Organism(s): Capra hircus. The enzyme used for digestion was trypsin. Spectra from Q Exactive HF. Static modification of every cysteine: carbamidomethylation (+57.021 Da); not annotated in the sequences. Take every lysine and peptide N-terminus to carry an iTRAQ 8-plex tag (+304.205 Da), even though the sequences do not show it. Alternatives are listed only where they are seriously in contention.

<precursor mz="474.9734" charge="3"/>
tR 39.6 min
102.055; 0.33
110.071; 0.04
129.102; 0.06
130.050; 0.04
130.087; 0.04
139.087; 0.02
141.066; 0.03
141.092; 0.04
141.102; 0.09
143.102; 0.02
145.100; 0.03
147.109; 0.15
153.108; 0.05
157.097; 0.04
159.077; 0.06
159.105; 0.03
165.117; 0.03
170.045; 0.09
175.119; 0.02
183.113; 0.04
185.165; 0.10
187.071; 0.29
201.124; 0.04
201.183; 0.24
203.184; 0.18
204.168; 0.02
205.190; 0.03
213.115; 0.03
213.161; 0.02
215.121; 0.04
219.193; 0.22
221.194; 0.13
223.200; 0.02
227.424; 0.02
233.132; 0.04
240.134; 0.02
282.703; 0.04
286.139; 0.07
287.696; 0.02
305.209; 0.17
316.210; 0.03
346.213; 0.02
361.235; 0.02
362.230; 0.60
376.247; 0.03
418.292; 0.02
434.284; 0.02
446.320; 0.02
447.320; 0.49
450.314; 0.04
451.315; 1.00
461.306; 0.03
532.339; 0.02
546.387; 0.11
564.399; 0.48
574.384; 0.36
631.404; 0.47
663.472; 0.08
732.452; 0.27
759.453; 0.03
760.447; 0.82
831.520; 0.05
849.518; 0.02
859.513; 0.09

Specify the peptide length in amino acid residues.
The peptide is 8 residues long.

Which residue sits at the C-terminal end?
Lysine, i.e. K.

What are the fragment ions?
y1 at 451.315; y2 at 564.399; y2++ at 282.703; y3 at 663.472; b1 at 362.230; b3 at 574.384; b4 at 631.404; b5 at 760.447; b6 at 859.513; y1-NH3 at 434.284; y5-H2O at 831.520; a2 at 447.320; a3 at 546.387; a5 at 732.452; int(VG-CO) at 129.102; int(VG) at 157.097; int(GE-CO) at 159.077; int(LV-CO) at 185.165; int(GE) at 187.071; int(LV) at 213.161; int(VGE) at 286.139; imm. E at 102.055; intact tag at 305.209

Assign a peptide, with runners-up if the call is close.
GLVGEVIK
Confidence in the match: 99%